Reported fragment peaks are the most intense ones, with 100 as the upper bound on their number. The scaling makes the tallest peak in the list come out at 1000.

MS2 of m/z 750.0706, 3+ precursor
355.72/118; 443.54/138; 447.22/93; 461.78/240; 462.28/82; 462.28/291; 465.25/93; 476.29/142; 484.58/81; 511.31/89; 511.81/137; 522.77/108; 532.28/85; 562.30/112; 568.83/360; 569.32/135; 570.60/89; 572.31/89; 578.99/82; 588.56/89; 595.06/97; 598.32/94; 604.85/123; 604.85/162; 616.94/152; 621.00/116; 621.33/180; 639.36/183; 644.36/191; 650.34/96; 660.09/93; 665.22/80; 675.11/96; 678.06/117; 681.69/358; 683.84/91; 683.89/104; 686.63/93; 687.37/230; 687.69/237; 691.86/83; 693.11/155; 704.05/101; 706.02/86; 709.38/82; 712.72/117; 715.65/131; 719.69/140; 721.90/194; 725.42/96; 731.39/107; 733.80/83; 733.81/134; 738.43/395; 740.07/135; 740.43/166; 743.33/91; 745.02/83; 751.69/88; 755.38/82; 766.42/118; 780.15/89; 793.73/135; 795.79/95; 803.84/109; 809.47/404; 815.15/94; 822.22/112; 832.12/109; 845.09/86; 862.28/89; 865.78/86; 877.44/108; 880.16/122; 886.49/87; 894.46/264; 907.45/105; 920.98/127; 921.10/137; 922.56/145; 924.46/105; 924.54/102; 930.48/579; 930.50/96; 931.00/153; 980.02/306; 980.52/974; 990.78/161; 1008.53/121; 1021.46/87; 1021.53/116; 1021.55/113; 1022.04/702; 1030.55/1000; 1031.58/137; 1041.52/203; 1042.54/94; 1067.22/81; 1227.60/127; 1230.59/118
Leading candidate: VTRPNAVALVDAFDFKDVTLG, 99%
PTMs: none
Formula: C102H162N26O31
Calculated mass: 2247.1899 Da
Error: +0.0 ppm
Explained intensity: 32%
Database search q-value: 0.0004
Observed mass: 2247.190 Da
Fragment ions: y8+ = 894.46, y9+ = 1041.52, y11+ = 1227.60, b6+ = 639.36, b7+ = 738.43, b8+ = 809.47, b9+ = 922.56, b9++ = 461.78, b10++ = 511.31, b11++ = 568.83, b17++ = 930.48, b18++ = 980.02, b19++ = 1030.55, y8-NH3+ = 877.44, b19-H2O++ = 1021.53, b19-NH3++ = 1022.04

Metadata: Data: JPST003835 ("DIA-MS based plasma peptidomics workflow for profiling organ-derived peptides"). Sample source (organism): Mus musculus. The study builds a DIA-MS peptidomics workflow for mouse plasma, using organ-derived peptides to make empirical spectral libraries. Peptide extracts from plasma and eleven organs were acquired by DDA and DIA, used to build libraries, and then applied to plasma DIA data. Experimental condition: material: liver; extract: endogenous peptide extract. The peptides were analyzed without enzymatic digestion. Which instrument? timsTOF HT.